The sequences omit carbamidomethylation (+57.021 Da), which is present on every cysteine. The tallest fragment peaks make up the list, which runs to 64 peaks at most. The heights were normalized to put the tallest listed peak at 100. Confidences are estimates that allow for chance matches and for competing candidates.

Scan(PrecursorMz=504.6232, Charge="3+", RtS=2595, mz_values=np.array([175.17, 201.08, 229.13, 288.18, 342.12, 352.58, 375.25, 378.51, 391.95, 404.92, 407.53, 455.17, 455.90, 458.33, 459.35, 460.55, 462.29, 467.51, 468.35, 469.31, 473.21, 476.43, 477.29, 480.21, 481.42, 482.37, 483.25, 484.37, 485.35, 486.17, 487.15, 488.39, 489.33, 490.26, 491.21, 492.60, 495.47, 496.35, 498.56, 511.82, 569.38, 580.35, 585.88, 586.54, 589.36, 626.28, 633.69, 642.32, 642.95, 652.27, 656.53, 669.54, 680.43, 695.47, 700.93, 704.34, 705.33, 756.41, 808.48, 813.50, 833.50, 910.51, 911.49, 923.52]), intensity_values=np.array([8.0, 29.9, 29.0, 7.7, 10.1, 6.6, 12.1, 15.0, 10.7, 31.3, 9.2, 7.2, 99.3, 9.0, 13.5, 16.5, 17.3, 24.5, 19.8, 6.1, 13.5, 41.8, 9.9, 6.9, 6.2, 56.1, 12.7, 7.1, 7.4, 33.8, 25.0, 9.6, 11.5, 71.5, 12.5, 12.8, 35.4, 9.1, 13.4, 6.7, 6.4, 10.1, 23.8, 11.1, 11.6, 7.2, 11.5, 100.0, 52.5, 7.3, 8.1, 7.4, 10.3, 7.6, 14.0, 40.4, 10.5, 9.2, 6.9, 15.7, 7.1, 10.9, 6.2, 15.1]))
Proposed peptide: DLLKPIQDVN(+0.98)SLR, probability 99%
Elemental formula: C66H114N18O22
Calculated monoisotopic mass: 1510.8355 Da
Precursor error: +8.1 ppm
Explained intensity: 41%
Cleavages seen: 9 of 12
Fragment matches: 175.17 is y1, 288.18 is y2, 375.25 is y3, 490.26 is y4, 589.36 is y5, 704.34 is y6, 352.58 is y6²⁺, 585.88 is y10²⁺, 642.32 is y11²⁺, 229.13 is b2, 342.12 is b3, 680.43 is b6, 808.48 is b7, 404.92 is b7²⁺, 923.52 is b8, 462.29 is b8²⁺, 511.82 is b9²⁺, 569.38 is b10²⁺, 669.54 is b12²⁺, 201.08 is a2, 473.21 is y8²⁺ or y4-NH3, 491.21 is y4+i, 705.33 is y6+i

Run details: Recorded for this sample: run type: standard; material: synthetic tryptic peptide pool. Instrument: Orbitrap Fusion ETD; fragmentation: CID. Low-resolution MS/MS; allow 0.5 m/z on fragment masses. Source: synthetic peptides.